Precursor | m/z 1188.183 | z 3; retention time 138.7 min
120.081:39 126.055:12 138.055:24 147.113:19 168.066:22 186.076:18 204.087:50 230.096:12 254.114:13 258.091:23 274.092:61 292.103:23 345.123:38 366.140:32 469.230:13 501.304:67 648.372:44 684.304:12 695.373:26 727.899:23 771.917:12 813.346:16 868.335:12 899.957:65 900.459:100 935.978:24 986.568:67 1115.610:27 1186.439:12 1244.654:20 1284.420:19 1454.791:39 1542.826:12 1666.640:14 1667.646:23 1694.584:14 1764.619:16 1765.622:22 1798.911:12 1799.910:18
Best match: PSVS[+79.9663]EDDSEEEFFDAPC[+57.0215]SPLEEPLQFPTGVK
Confidence: long shot
Also possible: PS[+79.9663]VSEDDSEEEFFDAPC[+57.0215]SPLEEPLQFPTGVK - long shot; PSVSEDDS[+79.9663]EEEFFDAPC[+57.0215]SPLEEPLQFPTGVK - long shot
Localization is not certain.
Source protein: Intermembrane lipid transfer protein VPS13A (VPS13A, Q96RL7); Location: 832-862; Protein's organism: Homo sapiens; Precursor neutral mass: 3561.527 Da
Ions assigned for the leading candidate:
F immonium: 120.081
y1: 147.113
int(PC[+57.0215]-CO): 230.096
int(PC[+57.0215]): 258.091
int(PC[+57.0215]S): 345.123
int(PLEE): 469.230
y5: 501.304
y6: 648.372
int(PC[+57.0215]SPLE): 684.304
y13++: 727.899
y16++: 899.957
y16++ isotope: 900.459
y9: 986.568
y10: 1115.610
b11-H3PO4: 1186.439
y11: 1244.654
b11: 1284.420
y13: 1454.791
b15-H3PO4: 1666.640
b15-H3PO4 isotope: 1667.646
b15: 1764.619
b15 isotope: 1765.622
y16: 1798.911
y16 isotope: 1799.910

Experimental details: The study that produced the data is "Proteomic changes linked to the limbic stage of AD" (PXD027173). Organism(s): Homo sapiens. The sample: material: brain tissue, entorhinal cortex; clinical group: Alzheimer's disease (Braak stage III-IV); extract: Fe(III)-IMAC phosphopeptide enrichment. For digestion, trypsin was used. Acquisition: HCD on Q Exactive HF.